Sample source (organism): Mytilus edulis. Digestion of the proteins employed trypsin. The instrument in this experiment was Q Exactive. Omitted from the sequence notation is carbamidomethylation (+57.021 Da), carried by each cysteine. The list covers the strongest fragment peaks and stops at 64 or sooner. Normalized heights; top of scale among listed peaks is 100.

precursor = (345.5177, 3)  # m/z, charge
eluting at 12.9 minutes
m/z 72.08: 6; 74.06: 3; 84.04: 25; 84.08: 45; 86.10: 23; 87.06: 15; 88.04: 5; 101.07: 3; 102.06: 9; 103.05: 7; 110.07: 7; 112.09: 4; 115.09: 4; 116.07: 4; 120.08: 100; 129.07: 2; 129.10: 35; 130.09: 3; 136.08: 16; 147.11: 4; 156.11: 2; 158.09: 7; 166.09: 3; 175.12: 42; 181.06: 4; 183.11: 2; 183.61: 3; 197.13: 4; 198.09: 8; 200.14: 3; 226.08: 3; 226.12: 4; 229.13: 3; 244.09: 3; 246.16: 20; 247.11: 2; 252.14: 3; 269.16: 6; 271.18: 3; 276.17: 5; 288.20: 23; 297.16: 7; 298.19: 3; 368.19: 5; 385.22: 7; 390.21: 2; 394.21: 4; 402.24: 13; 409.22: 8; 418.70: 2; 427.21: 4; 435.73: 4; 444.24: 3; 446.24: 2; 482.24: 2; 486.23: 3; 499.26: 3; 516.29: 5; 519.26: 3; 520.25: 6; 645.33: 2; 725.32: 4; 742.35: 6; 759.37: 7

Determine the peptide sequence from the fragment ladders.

Neutral mass 1033.531 Da (precursor m/z 345.5177, 3+).

Series: y; read from: C-terminus; start: water plus a proton (19.018):
y1 175.12: +156.10 = R
y2 288.20: +113.08 = L/I
y3 402.24: +114.04 = N
y4 516.29: +114.05 = N
y5 645.33: +129.04 = E
y6 759.37: +114.04 = N
Subtracting the last y ion from MH+: 275.17 = perhaps F + K (order unknown)

Beginning at a proton (1.007), read the b ions from the N-terminus:
b2 276.17: +275.16 = perhaps F + K (order unknown)
b3 390.21: +114.04 = N
b4 519.26: +129.05 = E

Sequence with mass gaps: {275.16}NENNLR. L stands for leucine or isoleucine, which have the same mass.

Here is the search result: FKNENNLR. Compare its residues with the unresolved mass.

- FK: calculated 275.163, observed 275.16
Whole peptide: calculated 1033.530 Da, measured 1033.531.

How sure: almost certain, 99%
Labelled peaks: {"175.12": "y1", "288.20": "y2", "402.24": "y3", "516.29": "y4", "645.33": "y5", "759.37": "y6", "444.24": "y7^2", "276.17": "b2", "390.21": "b3", "519.26": "b4", "158.09": "y1-NH3", "271.18": "y2-NH3", "385.22": "y3-NH3", "499.26": "y4-NH3", "742.35": "y6-NH3", "435.73": "y7-NH3^2", "226.08": "internal-NE-H2O", "244.09": "internal-NE", "486.23": "internal-KNEN", "84.04": "Imm-E-H2O", "84.08": "Imm-K-NH3", "86.10": "Imm-L/I", "87.06": "Imm-N", "102.06": "Imm-E", "112.09": "Imm-R-NH3", "120.08": "Imm-F"}